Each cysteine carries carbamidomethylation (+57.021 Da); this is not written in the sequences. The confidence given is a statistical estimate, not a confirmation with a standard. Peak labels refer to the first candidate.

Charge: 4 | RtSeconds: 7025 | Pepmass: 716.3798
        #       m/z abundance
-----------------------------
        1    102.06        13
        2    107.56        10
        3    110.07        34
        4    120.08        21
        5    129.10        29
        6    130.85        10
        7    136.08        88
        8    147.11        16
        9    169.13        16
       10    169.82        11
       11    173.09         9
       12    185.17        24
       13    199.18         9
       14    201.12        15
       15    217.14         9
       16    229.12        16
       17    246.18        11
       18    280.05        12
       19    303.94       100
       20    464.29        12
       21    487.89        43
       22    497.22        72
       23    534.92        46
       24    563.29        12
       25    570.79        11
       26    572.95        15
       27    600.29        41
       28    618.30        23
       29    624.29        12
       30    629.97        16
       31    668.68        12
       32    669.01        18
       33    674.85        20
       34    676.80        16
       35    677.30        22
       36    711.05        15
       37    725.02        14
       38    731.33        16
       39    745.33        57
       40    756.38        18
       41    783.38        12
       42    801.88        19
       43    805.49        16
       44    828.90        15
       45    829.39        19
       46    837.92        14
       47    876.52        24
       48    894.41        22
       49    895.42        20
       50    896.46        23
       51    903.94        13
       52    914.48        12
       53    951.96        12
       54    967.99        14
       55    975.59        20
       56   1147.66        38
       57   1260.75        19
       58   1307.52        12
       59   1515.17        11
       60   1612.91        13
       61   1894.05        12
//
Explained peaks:
| m/z | ion |
|---|---|
| 147.11 | y1 +K |
| 464.29 | y4 +FGL |
| 805.49 | y7 +DLL |
| 876.52 | y8 +A |
| 975.59 | y9 +V |
| 1147.66 | y11 +TA |
| 1260.75 | y12 +I |
| 676.80 | b11++ |
| 745.33 | b12++ +H |
| 497.22 | b12+++ |
| 801.88 | b13++ +L |
| 534.92 | b13+++ |
| 629.97 | b16+++ +ITA |
| 725.02 | b19+++ +VAD |
| 129.10 | y1-H2O |
| 110.07 | imm(H) |
| 120.08 | imm(F) |
| 677.30 | b11++ isotope |
First choice: RFDHMQQHSGQHLITAVADLLFGLK
How sure: 0.90
Matched intensity: 37%
Backbone bonds with an ion: 10 of 24
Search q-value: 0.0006
Precursor neutral mass: 2861.490 Da
Residues whose order the peaks leave open: R1-Q11, T15-A16, F22-L24

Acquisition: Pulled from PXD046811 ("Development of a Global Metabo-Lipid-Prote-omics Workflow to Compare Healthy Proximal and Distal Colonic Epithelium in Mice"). Species sampled: Mus musculus. Recorded for this sample: genotype: wild type; health: healthy. The proteins had been digested by trypsin. Acquisition: HCD on Q Exactive HF-X.